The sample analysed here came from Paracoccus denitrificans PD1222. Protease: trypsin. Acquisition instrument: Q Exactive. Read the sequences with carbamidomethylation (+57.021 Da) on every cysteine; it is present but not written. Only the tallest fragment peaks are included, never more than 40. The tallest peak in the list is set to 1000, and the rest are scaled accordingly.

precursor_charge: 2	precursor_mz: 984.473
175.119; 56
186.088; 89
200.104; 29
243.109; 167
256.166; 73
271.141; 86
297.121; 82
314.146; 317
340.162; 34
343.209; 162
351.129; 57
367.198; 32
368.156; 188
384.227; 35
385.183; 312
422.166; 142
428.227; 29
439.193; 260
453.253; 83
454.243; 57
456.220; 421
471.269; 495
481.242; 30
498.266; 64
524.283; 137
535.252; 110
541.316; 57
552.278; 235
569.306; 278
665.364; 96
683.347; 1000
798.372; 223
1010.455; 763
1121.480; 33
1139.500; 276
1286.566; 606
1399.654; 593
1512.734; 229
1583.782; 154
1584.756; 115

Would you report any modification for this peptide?
No, none to report.

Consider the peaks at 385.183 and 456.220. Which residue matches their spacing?
A difference of 71.037 is observed; it matches alanine (A), residue mass 71.037.

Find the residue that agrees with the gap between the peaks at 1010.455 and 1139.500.
A gap of 129.045 fits glutamate (E), residue mass 129.043.

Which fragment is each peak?
175.119 y(1); 186.088 b(2); 200.104 int. QA; 243.109 int. NQ; 256.166 int. AAI; 271.141 int. QAA; 297.121 b(3)-NH3; 314.146 b(3); 343.209 y(3); 368.156 b(4)-NH3; 384.227 int. QAAI; 385.183 b(4); 428.227 a(5); 439.193 b(5)-NH3; 454.243 y(4)-NH3; 456.220 b(5); 471.269 y(4); 552.278 b(6)-NH3; 569.306 b(6); 665.364 b(7)-NH3; 683.347 y(6); 798.372 y(7); 1010.455 y(9); 1121.480 y(10)-H2O; 1139.500 y(10); 1286.566 y(11); 1399.654 y(12); 1512.734 y(13); 1583.782 y(14)

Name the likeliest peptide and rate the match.
ANQAAIIFEPDDPDQPAR
Confidence: almost certain
Other possibilities: none

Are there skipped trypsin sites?
None present.

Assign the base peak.
It is y(6) at m/z 683.347: the last 6 residues (PDQPAR), charge 1+.

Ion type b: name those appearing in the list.
b2, b3, b4, b5 and b6.

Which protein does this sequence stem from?
Acetyl-coenzyme A synthetase (acsA, A1BAR9), residues 91 to 108.